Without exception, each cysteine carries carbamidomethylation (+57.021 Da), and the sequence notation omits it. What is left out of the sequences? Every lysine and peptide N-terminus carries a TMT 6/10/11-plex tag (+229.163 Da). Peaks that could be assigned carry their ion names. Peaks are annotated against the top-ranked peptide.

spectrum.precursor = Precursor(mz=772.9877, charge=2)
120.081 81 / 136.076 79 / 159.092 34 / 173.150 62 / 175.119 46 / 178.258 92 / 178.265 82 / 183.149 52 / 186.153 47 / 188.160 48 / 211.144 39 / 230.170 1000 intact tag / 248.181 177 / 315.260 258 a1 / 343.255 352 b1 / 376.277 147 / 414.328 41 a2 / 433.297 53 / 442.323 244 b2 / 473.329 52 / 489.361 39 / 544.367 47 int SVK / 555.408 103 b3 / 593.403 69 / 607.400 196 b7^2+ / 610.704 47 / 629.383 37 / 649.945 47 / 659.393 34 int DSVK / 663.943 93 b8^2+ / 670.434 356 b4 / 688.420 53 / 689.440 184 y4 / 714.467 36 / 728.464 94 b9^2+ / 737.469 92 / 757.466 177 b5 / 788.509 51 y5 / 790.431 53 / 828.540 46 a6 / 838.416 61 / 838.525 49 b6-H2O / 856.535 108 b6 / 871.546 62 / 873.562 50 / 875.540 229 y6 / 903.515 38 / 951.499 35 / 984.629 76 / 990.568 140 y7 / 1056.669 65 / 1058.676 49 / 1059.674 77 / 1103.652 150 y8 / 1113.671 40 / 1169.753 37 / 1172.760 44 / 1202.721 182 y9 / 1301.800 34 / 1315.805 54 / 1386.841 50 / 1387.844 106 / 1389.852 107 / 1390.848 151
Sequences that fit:
1) IVLDSVKLEA (99%)
Modifications: only the fixed ones | Elemental formula: C65[13C]8H127N13[15N]2O20 | Calculated monoisotopic mass: 1543.9591 Da | Mass error: +1.1 ppm | Share of listed intensity explained: 61% | Order taken from the database: none

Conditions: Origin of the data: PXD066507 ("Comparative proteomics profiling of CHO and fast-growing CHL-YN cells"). Organism: Cricetulus griseus. Sample details: tmt channels: CHO-K1-IgG cells, CHL-YN-IgG cells, lung tissue (triplicates); fraction: 12. The protein sample was treated with trypsin for digestion. The instrument in this experiment was Orbitrap Fusion Lumos; ions were fragmented by HCD.